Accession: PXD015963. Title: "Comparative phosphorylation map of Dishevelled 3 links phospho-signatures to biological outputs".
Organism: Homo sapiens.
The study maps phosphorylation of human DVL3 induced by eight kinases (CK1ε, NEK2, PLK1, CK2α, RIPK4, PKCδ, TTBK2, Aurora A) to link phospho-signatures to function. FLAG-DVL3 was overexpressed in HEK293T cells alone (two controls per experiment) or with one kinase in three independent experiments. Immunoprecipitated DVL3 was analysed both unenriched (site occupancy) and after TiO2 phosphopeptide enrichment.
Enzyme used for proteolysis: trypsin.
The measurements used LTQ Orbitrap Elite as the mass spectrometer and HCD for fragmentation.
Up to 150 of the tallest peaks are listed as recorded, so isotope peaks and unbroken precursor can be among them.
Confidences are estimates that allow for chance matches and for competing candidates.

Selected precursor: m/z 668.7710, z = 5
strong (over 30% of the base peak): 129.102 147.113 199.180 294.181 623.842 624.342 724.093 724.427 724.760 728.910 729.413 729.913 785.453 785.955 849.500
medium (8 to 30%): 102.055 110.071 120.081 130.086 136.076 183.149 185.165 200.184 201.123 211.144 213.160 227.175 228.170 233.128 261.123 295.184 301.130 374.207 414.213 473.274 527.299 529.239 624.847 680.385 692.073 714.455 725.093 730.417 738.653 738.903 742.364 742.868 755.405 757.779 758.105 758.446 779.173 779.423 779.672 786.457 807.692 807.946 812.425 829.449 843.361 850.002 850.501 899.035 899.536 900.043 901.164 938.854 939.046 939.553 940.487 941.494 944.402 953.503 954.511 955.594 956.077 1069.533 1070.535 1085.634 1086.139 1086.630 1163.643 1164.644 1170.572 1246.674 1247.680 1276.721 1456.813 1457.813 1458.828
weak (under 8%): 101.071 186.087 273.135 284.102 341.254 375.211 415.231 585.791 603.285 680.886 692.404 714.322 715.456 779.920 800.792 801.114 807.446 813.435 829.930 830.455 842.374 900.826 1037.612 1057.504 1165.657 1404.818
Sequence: IIYHLDGQETPYLVKLPLPAERVTLADFK - 99%
Modifications: none; Molecular formula: C157H247N37O43; Monoisotopic mass: 3338.8278 Da; Precursor mass error: -2.8 ppm; Explained intensity: 79%; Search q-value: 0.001; Source protein: Segment polarity protein dishevelled homolog DVL-3 (DVL3, Q92997); Observed mass: 3338.819 Da; Order not shown by the fragments: Y3-H4, P11-L13, P19-D27
Fragment matches: 101.071 -> immonium Q, 102.055 -> immonium E, 110.071 -> immonium H, 120.081 -> immonium F, 129.102 -> y1-H2O, 130.086 -> y1-NH3, 136.076 -> immonium Y, 147.113 -> y1, 183.149 -> internal LP-CO, 185.165 -> internal LV-CO, 186.087 -> internal GQ, 199.180 -> a2, 200.184 -> a2 isotope, 201.123 -> internal VT, 211.144 -> internal LP, 213.160 -> internal LV, 227.175 -> b2, 228.170 -> internal VK, 233.128 -> internal PY-CO, 261.123 -> internal PY, 273.135 -> internal YH-CO, 294.181 -> y2, 295.184 -> y2 isotope, 301.130 -> internal YH, 341.254 -> internal LVK, 374.207 -> internal PYL, 375.211 -> internal PYL isotope, 414.213 -> internal IYH, 473.274 -> internal PYLV, 527.299 -> b4, 529.239 -> internal YHLD, 585.791 -> b10++, 623.842 -> y11++, 624.342 -> y11++ isotope, 624.847 -> y11++ 2nd isotope, 680.385 -> y12++, 680.886 -> y12++ isotope, 714.455 -> internal PYLVKL, 715.456 -> internal PYLVKL isotope, 724.093 -> y19+++, 724.427 -> y19+++ isotope, 724.760 -> y19+++ 2nd isotope, 725.093 -> y19+++ 3rd isotope, 728.910 -> y13++, 729.413 -> y13++ isotope, 729.913 -> y13++ 2nd isotope, 730.417 -> y13++ 3rd isotope, 755.405 -> b6, 757.779 -> y20+++, 785.453 -> y14++, 785.955 -> y14++ isotope, 786.457 -> y14++ 2nd isotope, 800.792 -> y21+++, 812.425 -> b7, 813.435 -> b7 isotope, 849.500 -> y15++, 850.002 -> y15++ isotope, 850.501 -> y15++ 2nd isotope, 899.035 -> y16++, 899.536 -> y16++ isotope, 900.043 -> y16++ 2nd isotope, 900.826 -> y24+++, 901.164 -> y24+++ isotope, 940.487 -> b8, 941.494 -> b8 isotope, 1069.533 -> b9, 1070.535 -> b9 isotope, 1085.634 -> y19++, 1086.139 -> y19++ isotope, 1170.572 -> b10, 1246.674 -> y11, 1247.680 -> y11 isotope, 1456.813 -> y13, 1457.813 -> y13 isotope, 1458.828 -> y13 2nd isotope